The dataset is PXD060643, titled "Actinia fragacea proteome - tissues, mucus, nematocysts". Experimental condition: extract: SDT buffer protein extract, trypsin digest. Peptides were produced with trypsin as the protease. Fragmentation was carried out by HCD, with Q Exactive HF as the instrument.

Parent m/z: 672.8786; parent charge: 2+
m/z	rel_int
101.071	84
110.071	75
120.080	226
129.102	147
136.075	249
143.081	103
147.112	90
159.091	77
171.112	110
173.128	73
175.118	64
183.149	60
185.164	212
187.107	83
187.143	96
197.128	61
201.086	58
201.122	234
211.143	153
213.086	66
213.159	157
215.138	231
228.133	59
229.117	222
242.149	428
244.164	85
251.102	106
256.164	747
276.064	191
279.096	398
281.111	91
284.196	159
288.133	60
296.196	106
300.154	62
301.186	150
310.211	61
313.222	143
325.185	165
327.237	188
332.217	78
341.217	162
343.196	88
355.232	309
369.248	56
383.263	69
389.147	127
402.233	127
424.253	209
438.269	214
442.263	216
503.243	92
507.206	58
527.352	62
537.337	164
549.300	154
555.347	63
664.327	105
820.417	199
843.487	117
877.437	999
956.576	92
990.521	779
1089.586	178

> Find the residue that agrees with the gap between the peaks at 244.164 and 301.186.
Spacing 57.022 -> glycine (G), residue mass 57.021.

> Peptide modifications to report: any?
No, there is none to report.

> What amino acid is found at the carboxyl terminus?
K, that is, lysine.

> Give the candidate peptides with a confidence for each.
AALVLGGVDFTGPK
How sure: 99%
Alternatives: none

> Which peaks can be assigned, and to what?
mz,ion
147.112,y1
244.164,y2
301.186,y3
402.233,y4
549.300,y5
664.327,y6
820.417,y8
877.437,y9
990.521,y10
1089.586,y11
143.081,b2
256.164,b3
355.232,b4
129.102,y1-H2O
327.237,a4
228.133,LGG internal
284.196,ALV internal
383.263,LVLG internal
120.080,imm F

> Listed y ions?
y1, y2, y3, y4, y5, y6, y8, y9, y10 and y11.

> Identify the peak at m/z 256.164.
m/z 256.164 is labelled b3, which refers to the first 3 residues (AAL), charge 1+.